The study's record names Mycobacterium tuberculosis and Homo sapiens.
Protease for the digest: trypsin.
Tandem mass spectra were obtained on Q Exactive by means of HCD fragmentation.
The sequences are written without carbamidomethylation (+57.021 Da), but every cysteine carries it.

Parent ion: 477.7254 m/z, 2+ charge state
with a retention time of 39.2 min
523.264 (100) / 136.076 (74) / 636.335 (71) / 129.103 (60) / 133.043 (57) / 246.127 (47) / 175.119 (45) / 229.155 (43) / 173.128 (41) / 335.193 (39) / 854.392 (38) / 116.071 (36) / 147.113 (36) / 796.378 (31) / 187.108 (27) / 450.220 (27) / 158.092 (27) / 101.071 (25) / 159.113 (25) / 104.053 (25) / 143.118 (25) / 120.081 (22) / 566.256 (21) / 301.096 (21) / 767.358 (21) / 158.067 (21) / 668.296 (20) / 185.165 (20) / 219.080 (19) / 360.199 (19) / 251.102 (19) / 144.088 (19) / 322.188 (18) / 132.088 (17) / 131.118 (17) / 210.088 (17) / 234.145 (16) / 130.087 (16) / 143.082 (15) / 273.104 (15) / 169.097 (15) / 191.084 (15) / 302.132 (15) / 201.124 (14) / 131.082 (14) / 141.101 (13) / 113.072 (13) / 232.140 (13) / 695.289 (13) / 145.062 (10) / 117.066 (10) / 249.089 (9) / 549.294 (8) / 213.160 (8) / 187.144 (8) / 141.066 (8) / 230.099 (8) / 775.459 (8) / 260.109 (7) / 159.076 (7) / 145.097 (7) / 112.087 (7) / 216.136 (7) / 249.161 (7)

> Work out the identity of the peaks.
175.119 [y1] | 232.140 [y2] | 360.199 [y3] | 523.264 [y4] | 796.378 [y6] | 159.076 [b2] | 158.092 [y1-NH3] | 141.066 [b2-H2O] | 301.096 [b3-H2O] | 131.082 [a2] | 101.071 [imm. Q] | 112.087 [imm. R-NH3] | 133.043 [imm. C(cam)] | 136.076 [imm. Y]

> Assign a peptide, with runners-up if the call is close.
#1 GTCIYQGR, very strong

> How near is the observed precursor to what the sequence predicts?
The theoretical m/z is 477.7267, which gives an error of -2.8 ppm.

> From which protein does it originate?
Neutrophil defensin 3 (DEFA3, P59666, Homo sapiens), residues 81 to 88; it is shared, with other genes numbering 1.

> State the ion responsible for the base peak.
m/z 523.264 is due to y4, that is, the last 4 residues (YQGR), charge 1+.